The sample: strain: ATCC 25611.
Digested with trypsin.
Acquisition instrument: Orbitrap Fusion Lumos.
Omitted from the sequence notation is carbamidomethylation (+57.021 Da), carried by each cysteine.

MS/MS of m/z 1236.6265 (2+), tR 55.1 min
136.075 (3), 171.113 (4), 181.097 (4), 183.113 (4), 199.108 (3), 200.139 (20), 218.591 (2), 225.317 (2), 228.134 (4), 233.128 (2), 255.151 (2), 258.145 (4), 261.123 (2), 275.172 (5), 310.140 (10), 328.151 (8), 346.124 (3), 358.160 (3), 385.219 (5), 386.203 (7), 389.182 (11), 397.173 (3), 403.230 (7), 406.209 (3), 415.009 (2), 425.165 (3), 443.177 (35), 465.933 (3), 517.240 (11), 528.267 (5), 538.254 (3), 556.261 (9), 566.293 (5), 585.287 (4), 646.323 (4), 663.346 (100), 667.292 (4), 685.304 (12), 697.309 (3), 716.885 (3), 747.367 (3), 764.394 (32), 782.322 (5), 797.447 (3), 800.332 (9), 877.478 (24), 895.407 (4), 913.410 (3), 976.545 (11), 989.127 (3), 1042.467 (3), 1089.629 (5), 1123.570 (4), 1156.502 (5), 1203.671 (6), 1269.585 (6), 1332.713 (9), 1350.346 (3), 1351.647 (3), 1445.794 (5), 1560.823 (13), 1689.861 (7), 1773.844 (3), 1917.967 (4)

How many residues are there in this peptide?
It contains 21 residues.

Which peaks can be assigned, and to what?
- 275.17: y2
- 403.23: y3
- 566.29: y4
- 663.35: y5
- 764.39: y6
- 877.48: y7
- 976.55: y8
- 1089.63: y9
- 1203.67: y10
- 1332.71: y11
- 1445.79: y12
- 1560.82: y13
- 1689.86: y14
- 1917.97: y16
- 228.13: b2
- 1269.59: b11
- 258.15: y2-NH3
- 385.22: y3-H2O
- 386.20: y3-NH3
- 646.32: y5-NH3
- 747.37: y6-NH3
- 538.25: b5-NH3
- 895.41: b8-NH3
- 200.14: a2
- 171.11: internal PT-CO
- 181.10: internal PT-H2O
- 199.11: internal PT
- 233.13: internal PY-CO
- 261.12: internal PY
- 310.14: internal PTE-H2O
- 328.15: internal PTE
- 346.12: internal TED
- 358.16: internal EDL
- 389.18: internal PYQ
- 443.18: internal PTED
- 517.24: internal PYQQ
- 556.26: internal PTEDL
- 685.30: internal PTEDLE
- 136.08: imm Y

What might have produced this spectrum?
- NIPTEDLEN(deam)LENLVLTPYQQK | very high, 98%